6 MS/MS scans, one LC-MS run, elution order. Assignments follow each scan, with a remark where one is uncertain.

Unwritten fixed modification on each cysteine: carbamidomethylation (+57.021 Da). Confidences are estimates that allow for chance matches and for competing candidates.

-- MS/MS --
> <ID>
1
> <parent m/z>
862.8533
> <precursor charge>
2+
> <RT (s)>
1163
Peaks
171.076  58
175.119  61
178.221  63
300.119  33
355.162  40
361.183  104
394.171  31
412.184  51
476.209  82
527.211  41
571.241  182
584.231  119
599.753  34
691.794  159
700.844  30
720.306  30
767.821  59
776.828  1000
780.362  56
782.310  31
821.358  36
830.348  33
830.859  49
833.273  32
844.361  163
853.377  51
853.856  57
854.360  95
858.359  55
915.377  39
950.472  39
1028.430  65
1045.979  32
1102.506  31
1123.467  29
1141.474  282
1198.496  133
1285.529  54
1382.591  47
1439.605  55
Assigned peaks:
  171.076 internal-P(+15.99)G
  175.119 y1
  355.162 internal-P(+15.99)GPS
  361.183 y3
  412.184 internal-P(+15.99)GPSG
  476.209 y4
  527.211 b6
  571.241 y11(2+)
  584.231 b7
  599.753 y12(2+)
  691.794 y14(2+)
  720.306 y15(2+)
  767.821 y16-18(2+)
  776.828 y16(2+)
  853.856 p-18(2+)
  854.360 p-18(2+) iso1
  858.359 y8
  915.377 y9
  1028.430 y10
  1123.467 y11-18
  1141.474 y11
  1198.496 y12
  1285.529 y13
  1382.591 y14
  1439.605 y15
Assignment: GDP(+15.99)GPSGP(+15.99)P(+15.99)GPP(+15.99)GDDGER (70%)
Neutral mass: 1723.692 Da

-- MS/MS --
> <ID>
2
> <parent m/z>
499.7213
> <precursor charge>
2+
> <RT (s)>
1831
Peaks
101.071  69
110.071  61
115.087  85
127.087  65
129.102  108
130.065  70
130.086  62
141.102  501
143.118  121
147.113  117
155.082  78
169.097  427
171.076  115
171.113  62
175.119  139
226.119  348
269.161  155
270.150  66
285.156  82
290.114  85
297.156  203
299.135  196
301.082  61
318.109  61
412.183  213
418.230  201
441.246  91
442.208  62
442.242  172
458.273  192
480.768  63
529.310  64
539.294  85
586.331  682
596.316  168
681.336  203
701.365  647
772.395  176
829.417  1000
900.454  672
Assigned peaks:
  110.071 immonium H
  129.102 y1-18
  130.086 y1-17
  147.113 y1
  290.114 a2
  318.109 b2
  442.208 y6(2+)
  681.336 y5
Assignment: DW(+15.99)SHYFK (40%)
Neutral mass: 997.428 Da

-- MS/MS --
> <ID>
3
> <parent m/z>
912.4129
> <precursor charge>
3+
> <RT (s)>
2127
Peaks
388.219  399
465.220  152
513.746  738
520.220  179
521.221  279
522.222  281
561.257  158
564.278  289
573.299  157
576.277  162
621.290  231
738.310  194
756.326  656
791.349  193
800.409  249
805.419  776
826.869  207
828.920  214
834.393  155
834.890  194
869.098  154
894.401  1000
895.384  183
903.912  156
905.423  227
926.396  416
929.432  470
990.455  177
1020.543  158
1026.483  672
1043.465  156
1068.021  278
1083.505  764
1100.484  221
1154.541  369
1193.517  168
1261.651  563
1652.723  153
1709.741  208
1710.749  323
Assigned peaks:
  388.219 y4
  465.220 y10(2+)
  513.746 y11(2+)
  573.299 y6
  738.310 b8-18
  756.326 b8
  791.349 b17(2+)
  826.869 b18(2+)
  895.384 b20-17(2+)
  903.912 b20(2+)
  905.423 y20(2+)
  926.396 b10
  929.432 y10
  990.455 y22(2+)
  1026.483 y11
  1083.505 y12
  1154.541 y13
  1193.517 b13
  1652.723 b18
  1709.741 b19
  1710.749 b19 iso1
Assignment: GAP(+15.99)GDRGEP(+15.99)GPP(+15.99)GP(+15.99)AGFAGPP(+15.99)GADGQP(+15.99)GAK (30%)
Neutral mass: 2734.217 Da

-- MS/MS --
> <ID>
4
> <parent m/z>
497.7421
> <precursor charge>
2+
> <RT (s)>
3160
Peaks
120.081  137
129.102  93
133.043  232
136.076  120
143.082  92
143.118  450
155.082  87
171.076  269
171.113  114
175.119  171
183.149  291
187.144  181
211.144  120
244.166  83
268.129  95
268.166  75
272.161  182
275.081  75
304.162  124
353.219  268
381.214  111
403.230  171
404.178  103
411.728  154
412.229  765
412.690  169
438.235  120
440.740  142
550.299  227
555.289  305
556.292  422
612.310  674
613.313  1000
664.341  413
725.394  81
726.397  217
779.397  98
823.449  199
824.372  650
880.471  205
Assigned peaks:
  120.081 immonium F
  133.043 immonium C(cam)
  143.118 a2
  171.113 b2
  175.119 y1
  304.162 y2
  403.230 y3
  404.178 y6-17(2+)
  412.690 y6(2+)
  550.299 y4
  664.341 y5
  824.372 y6
Assignment: GLCNFVER (99%)
Modified residues: only the fixed ones
Formula: C42H67N13O13S
Calculated monoisotopic mass: 993.4702 Da
Mass error: -0.6 ppm
Neutral mass: 993.470 Da
Order not shown by the fragments: G1-L2

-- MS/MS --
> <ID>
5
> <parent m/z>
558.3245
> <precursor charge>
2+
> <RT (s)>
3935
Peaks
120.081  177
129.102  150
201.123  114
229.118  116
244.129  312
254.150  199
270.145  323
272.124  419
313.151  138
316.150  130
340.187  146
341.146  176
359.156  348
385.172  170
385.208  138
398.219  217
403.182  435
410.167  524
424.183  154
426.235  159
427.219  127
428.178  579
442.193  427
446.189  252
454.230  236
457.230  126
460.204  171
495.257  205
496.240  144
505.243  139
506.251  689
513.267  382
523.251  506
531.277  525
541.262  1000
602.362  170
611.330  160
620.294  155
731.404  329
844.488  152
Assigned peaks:
  254.150 b3-18
  602.362 y6
  731.404 y7
  844.488 y8
Assignment: GTLIESGIIGR (80%)
Neutral mass: 1114.634 Da

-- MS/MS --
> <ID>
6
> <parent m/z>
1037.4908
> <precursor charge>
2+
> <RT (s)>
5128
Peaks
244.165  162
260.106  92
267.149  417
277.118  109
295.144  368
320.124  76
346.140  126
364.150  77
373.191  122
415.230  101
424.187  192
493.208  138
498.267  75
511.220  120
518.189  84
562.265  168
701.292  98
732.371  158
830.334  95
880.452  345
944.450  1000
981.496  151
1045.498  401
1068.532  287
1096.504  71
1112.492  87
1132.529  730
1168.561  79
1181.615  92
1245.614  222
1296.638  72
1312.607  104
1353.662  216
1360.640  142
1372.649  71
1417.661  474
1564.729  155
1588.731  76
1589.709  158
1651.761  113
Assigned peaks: none
Assignment: unassigned
Neutral mass: 2072.967 Da

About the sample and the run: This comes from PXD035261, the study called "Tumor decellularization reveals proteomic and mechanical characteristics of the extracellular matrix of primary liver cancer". The biological material was derived from Homo sapiens. The study characterizes the extracellular matrix of primary liver cancers (hepatocellular carcinoma and cholangiocarcinoma) by decellularizing tumor and adjacent liver tissue and profiling the matrix proteome, alongside mechanical testing. Tumor and adjacent non-tumor matrix scaffolds from patients were analyzed by label-free proteomics, some with repeat injections. The digest was prepared with trypsin. Run on Orbitrap Fusion Lumos, fragmented with HCD.